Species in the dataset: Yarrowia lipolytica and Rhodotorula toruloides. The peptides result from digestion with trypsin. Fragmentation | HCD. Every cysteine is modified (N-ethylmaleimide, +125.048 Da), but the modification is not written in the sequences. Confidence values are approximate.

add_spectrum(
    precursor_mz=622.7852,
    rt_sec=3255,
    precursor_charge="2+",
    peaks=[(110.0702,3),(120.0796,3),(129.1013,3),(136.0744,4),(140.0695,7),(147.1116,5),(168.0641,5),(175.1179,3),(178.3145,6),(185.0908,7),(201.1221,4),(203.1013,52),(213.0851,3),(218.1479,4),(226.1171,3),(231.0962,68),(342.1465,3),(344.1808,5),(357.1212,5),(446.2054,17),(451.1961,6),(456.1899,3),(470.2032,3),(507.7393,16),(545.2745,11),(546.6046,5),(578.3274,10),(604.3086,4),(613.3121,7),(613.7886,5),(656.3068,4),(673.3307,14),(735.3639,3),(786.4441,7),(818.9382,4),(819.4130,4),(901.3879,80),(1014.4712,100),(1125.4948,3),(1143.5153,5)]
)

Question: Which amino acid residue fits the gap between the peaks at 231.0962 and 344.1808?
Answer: The gap is 113.0846, which matches leucine or isoleucine (L/I), residue mass 113.0841.

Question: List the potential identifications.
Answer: TEICQVCAK
Chance of being right: 99%

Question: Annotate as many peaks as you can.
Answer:
ion	m/z
y1+	147.11
y2+	218.15
y3+	446.21
y4+	545.27
y5+	673.33
y6+	901.39
y6++	451.20
y7+	1014.47
y7++	507.74
y8+	1143.52
b2+	231.10
b3+	344.18
y1-H2O+	129.10
y2-NH3+	201.12
y5-NH3+	656.31
y8-H2O+	1125.49
b2-H2O+	213.09
a2+	203.10
IC internal	342.15
CQ internal	357.12
CQV internal	456.19
ICQ internal	470.20

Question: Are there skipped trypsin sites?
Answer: No missed cleavages.

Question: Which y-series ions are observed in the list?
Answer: y1, y2, y3, y4, y5, y6, y7 and y8.